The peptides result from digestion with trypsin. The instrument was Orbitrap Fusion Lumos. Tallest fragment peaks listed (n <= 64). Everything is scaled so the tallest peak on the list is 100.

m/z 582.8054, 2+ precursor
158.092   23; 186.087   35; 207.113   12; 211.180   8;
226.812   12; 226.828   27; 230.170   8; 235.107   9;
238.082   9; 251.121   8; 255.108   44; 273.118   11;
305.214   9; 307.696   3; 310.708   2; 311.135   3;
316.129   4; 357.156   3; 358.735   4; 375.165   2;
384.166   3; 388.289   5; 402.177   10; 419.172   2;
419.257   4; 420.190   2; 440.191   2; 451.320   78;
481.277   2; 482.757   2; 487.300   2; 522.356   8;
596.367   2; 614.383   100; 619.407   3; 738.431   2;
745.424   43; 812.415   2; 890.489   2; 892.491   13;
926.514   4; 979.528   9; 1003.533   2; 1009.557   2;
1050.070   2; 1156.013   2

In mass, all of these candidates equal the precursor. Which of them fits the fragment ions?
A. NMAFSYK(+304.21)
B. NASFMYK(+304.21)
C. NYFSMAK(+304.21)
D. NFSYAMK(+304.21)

B fits best. Matched b and y ions: 2 for A, 8 for B, 2 for C and 1 for D.

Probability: 0.98
Fragment assignments: 158.09 [a2+] | 186.09 [b2+] | 207.11 [int SF-CO] | 235.11 [int SF] | 255.11 [b3-H2O+] | 273.12 [b3+] | 305.21 [cleaved tag] | 402.18 [b4-H2O+] | 420.19 [b4+] | 451.32 [y1+] | 614.38 [y2+] | 745.42 [y3+] | 892.49 [y4+] | 979.53 [y5+]